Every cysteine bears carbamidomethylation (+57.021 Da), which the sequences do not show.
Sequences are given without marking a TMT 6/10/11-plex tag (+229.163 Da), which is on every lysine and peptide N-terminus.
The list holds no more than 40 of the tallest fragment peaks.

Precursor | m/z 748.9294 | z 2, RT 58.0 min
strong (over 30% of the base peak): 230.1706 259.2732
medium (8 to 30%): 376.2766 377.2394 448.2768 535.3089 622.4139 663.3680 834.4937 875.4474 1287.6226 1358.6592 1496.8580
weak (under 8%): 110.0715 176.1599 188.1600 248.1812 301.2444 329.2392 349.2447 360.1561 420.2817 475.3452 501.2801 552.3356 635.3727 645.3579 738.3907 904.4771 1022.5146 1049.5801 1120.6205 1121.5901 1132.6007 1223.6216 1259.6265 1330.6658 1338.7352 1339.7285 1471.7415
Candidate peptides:
#1 FASQPDFVK	99%
Modified residues: only the fixed ones | Theoretical neutral mass: 1495.8441 Da | Mass error: +0.1 ppm | Intensity explained: 48% | Cleavages seen: 7 of 8 | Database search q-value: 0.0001 | Order taken from the database: P5-D6
Fragment annotation: 376.2766 y1; 475.3452 y2; 622.4139 y3; 834.4937 y5; 1049.5801 y7; 1120.6205 y8; 377.2394 b1; 448.2768 b2; 535.3089 b3; 663.3680 b4; 875.4474 b6; 1022.5146 b7; 1121.5901 b8; 645.3579 b4-H2O; 349.2447 a1; 420.2817 a2; 635.3727 a4; 1496.8580 precursor; 360.1561 int. PDF; 230.1706 whole tag

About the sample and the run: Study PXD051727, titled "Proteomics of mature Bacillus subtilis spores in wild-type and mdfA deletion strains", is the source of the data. The sample was obtained from Bacillus subtilis PY79. Sample details: strain: PY79; material: mature spores; extract: high pH reversed-phase peptide fraction; fraction: 5. Protein digestion was performed with trypsin. The spectra were recorded on Orbitrap Fusion.